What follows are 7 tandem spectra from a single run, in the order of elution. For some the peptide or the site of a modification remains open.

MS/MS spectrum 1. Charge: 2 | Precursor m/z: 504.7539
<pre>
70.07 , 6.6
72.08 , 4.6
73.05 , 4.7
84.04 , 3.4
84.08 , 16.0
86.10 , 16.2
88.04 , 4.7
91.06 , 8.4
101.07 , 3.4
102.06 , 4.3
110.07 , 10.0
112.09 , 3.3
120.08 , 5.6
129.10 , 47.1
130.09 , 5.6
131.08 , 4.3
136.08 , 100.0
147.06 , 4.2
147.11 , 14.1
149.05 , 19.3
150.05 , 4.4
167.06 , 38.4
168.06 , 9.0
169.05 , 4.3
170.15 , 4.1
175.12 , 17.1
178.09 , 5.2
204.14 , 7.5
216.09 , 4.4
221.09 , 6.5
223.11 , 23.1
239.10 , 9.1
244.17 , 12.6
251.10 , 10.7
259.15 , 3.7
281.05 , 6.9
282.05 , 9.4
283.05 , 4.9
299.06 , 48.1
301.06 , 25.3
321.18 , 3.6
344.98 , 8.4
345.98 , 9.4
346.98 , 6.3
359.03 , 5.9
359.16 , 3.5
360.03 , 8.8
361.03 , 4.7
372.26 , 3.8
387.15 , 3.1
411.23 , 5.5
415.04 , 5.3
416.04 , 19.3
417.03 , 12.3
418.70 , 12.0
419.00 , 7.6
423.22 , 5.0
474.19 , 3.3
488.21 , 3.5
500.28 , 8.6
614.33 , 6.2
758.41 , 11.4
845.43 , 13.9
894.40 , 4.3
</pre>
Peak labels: 136.08 imm(Y) | 129.10 y(1)-H2O | 223.11 a(2) | 84.08 imm(K-NH3) | 147.11 y(1) | 244.17 y(2) | 758.41 y(7) | 251.10 b(2) | 70.07 imm(P) | 130.09 y(1)-NH3 | 423.22 y(8)^2+ | 88.04 imm(D) | 72.08 imm(V) | 372.26 y(3) | 387.15 internal-GDDV
First choice: YSGDDVKPK (75%)
Precursor neutral mass: 1007.493 Da

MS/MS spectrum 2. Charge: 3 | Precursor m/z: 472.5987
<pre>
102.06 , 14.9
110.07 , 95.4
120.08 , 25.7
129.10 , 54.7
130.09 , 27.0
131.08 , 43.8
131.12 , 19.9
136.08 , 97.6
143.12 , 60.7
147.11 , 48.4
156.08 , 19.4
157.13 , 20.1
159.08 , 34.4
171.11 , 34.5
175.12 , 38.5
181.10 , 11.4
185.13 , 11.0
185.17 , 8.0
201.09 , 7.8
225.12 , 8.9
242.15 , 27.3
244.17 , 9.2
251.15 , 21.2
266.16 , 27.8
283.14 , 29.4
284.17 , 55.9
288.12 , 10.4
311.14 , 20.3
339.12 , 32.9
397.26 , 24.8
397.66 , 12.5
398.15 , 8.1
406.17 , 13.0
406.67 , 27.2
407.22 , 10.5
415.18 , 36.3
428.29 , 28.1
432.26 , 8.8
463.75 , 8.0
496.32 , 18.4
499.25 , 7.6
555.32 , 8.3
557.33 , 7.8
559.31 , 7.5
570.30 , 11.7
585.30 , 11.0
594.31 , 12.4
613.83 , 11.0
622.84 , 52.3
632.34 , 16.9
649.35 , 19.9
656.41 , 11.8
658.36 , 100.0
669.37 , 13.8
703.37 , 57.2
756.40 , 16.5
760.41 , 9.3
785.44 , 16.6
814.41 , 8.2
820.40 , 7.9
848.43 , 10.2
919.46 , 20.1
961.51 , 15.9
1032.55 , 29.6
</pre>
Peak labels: 658.36 y(11)^2+ | 136.08 imm(Y) | 110.07 imm(H) | 143.12 a(2) | 284.17 y(2) | 129.10 y(1)-H2O | 622.84 y(10)^2+ | 147.11 y(1) | 171.11 b(2) | 266.16 y(2)-H2O | 130.09 y(1)-NH3 | 397.26 y(3) | 251.15 internal-LH | 919.46 b(8) | 157.13 internal-AL-CO | 649.35 y(11)-H2O^2+ | 496.32 y(4) | 756.40 b(7) | 669.37 b(6) | 613.83 y(10)-H2O^2+ | 185.13 internal-AL
First choice: VALRNDSYVLHK isolated at M+1 (99%)
Mods: none
Intensity explained: 52%
Backbone bonds with an ion: 8 of 11
Taxon: Ectocarpus siliculosus
Precursor neutral mass: 1414.774 Da (M+1 peak)

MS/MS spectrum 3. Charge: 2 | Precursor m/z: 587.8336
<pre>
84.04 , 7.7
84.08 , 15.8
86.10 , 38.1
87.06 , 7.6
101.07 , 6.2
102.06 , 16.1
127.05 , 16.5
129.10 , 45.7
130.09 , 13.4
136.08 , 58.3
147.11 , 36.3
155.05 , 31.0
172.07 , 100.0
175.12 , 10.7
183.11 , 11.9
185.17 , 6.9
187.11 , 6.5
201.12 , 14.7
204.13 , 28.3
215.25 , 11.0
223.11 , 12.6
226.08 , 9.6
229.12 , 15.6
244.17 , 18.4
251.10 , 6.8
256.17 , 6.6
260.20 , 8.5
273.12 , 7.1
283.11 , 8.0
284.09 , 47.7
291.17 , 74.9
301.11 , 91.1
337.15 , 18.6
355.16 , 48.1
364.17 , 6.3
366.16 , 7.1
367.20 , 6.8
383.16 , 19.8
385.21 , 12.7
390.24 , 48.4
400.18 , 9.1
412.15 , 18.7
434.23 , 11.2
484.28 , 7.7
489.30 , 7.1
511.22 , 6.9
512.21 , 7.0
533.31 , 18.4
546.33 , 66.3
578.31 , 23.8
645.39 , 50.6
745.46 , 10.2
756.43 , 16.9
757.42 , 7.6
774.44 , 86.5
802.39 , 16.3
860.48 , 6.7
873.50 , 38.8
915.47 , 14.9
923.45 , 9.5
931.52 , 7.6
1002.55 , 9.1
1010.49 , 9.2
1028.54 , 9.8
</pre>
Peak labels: 129.10 y(1)-H2O | 86.10 imm(L/I) | 147.11 y(1) | 802.39 b(6) | 102.06 imm(E) | 84.08 imm(K-NH3) | 915.47 b(7) | 130.09 y(1)-NH3 | 1028.54 b(8) | 260.20 y(2) | 84.04 imm(E-H2O) | 101.07 imm(Q)
First choice: RTC[Propionamide]QLELLK (30%)
Precursor neutral mass: 1173.653 Da

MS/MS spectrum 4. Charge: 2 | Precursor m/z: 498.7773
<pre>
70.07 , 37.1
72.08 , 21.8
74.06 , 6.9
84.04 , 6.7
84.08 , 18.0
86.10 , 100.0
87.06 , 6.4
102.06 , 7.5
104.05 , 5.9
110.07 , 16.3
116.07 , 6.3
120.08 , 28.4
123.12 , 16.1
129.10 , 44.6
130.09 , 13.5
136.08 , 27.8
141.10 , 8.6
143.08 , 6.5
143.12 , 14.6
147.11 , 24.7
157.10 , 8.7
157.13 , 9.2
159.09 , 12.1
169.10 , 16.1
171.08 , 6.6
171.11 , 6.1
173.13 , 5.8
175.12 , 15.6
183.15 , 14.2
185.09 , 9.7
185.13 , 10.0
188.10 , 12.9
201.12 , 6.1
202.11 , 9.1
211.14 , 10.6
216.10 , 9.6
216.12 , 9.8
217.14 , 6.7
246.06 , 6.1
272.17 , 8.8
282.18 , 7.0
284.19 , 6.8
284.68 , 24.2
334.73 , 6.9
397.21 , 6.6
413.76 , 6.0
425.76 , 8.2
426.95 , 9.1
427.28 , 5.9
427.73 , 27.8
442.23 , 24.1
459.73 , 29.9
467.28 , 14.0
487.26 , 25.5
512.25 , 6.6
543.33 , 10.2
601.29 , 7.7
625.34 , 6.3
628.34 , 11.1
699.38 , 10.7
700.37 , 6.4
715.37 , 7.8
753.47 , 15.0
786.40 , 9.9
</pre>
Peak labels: 86.10 imm(L/I) | 70.07 imm(P) | 175.12 y(1) | 628.34 y(6) | 699.38 y(7) | 185.09 b(2) | 272.17 y(2) | 157.10 a(2) | 282.18 internal-PLA | 397.21 internal-IGQ[Deamidated]P
First choice: SPLAGIGQ[Deamidated]PR (55%) / LPALDPNTR (20%)
Precursor neutral mass: 995.540 Da

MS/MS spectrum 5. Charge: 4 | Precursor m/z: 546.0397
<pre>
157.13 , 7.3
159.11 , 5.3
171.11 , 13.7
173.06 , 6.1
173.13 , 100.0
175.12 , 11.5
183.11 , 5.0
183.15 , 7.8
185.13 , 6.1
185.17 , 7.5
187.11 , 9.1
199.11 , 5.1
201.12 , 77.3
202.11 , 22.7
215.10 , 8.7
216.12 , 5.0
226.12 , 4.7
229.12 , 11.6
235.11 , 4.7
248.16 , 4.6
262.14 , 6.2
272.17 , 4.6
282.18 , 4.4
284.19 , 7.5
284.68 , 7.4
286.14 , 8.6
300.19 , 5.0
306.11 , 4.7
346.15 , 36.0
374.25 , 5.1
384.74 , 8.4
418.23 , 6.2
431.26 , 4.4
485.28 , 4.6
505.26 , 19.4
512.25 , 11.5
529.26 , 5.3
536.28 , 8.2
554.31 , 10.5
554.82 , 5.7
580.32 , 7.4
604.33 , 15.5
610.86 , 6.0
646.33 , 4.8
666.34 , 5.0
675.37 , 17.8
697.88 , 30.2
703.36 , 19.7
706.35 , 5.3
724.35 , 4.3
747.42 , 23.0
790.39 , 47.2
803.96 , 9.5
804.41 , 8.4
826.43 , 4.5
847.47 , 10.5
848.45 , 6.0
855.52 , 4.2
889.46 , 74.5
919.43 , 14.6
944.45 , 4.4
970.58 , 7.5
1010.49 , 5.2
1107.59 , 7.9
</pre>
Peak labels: 201.12 a(2) | 697.88 y(12)^2+ | 747.42 y(13)^2+ | 229.12 b(2) | 847.47 y(15)^2+ | 803.96 y(14)^2+ | 970.58 y(9) | 610.86 y(11)^2+ | 248.16 y(2)
First choice: VEDGSSLVC[Propionamide]IHDAARPLVTK (40%)
Precursor neutral mass: 2180.130 Da

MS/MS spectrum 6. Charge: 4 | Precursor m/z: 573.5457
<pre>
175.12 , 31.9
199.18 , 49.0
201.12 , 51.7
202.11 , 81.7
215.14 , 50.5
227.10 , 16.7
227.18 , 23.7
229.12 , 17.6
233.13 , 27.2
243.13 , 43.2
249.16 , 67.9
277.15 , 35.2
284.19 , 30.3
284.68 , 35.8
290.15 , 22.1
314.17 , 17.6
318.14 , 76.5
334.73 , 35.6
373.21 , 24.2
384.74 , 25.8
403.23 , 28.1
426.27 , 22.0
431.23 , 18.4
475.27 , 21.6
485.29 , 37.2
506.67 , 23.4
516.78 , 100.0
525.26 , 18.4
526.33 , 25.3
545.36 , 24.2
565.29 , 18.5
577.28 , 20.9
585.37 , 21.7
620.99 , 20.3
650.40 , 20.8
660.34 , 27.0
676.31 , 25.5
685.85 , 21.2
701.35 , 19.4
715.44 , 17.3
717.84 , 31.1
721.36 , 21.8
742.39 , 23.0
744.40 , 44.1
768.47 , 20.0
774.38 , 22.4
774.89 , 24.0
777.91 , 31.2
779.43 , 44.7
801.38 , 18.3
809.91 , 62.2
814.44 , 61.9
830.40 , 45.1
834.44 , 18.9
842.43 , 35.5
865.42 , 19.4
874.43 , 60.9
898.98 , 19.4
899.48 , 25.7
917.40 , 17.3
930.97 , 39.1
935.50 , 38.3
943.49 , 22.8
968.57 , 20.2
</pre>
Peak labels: 318.14 b(3) | 809.91 y(14)^2+ | 814.44 y(7) | 874.43 y(15)^2+ | 744.40 b(7) | 930.97 y(16)^2+ | 842.43 y(15)-CH4SO^2+ | 777.91 y(14)-CH4SO^2+ | 717.84 y(12)^2+ | 403.23 a(4) | 660.34 y(11)^2+ | 899.48 y(16)-CH4SO^2+ isotope | 774.89 y(13)^2+ isotope | 742.39 y(13)-CH4SO^2+ | 943.49 y(8) | 774.38 y(13)^2+ | 290.15 a(3) | 685.85 y(12)-CH4SO^2+ | 620.99 y(16)^3+ | 865.42 y(15)-H2O^2+ | 898.98 y(16)-CH4SO^2+ | 431.23 b(4) | 801.38 y(14)-NH3^2+ | 314.17 internal-LEA
First choice: GPYLLEALDTM[Oxidation]KEPTRPTDK (90%)
Mods: oxidation on M11
Intensity explained: 37%
Backbone bonds with an ion: 9 of 19
Taxon: Ectocarpus siliculosus
Precursor neutral mass: 2290.154 Da

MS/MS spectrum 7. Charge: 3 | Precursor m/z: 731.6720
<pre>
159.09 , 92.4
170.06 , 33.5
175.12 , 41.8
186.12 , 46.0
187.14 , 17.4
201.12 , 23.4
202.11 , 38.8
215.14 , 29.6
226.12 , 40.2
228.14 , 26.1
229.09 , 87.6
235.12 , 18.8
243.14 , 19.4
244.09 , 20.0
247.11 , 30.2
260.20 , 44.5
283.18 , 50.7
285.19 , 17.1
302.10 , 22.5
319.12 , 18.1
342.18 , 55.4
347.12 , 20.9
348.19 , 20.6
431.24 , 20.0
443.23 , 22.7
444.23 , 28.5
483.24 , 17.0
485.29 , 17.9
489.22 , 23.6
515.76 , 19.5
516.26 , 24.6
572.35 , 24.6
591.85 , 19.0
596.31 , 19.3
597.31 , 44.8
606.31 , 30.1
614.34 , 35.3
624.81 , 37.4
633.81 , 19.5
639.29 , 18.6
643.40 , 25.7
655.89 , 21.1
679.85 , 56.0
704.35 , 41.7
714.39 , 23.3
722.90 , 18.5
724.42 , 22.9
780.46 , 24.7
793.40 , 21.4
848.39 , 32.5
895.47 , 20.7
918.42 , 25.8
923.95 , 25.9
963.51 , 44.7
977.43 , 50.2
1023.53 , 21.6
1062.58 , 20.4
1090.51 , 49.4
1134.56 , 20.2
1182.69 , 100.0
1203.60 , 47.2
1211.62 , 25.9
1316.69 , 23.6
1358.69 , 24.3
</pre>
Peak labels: 159.09 imm(W) | 679.85 y(13)^2+ | 597.31 y(12)-H2O^2+ | 175.12 y(1) | 606.31 y(12)^2+ | 1211.62 y(12) | 923.95 y(17)^2+ | 643.40 y(7) | 780.46 y(8) | 572.35 y(6) | 1358.69 y(13) | 489.22 internal-SC[Propionamide]NI | 1023.53 y(10) | 793.40 y(15)^2+ | 347.12 b(2) | 895.47 y(9) | 319.12 a(2)
First choice: WC[Carbamidomethyl]SC[Propionamide]NIFSTQDHAAAAIAR (70%)
Precursor neutral mass: 2191.994 Da

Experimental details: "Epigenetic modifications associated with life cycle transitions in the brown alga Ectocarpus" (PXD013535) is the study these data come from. The sample analysed here came from Ectocarpus siliculosus. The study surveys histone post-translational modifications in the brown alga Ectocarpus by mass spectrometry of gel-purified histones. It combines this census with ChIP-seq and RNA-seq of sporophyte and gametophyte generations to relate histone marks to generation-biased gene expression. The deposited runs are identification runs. Experimental condition: strain: Ec32; material: histones from isolated nuclei; extract: acid-extracted histones, SDS-PAGE gel band, protease digest. The digest was prepared with trypsin. Acquisition: HCD on Q Exactive HF-X.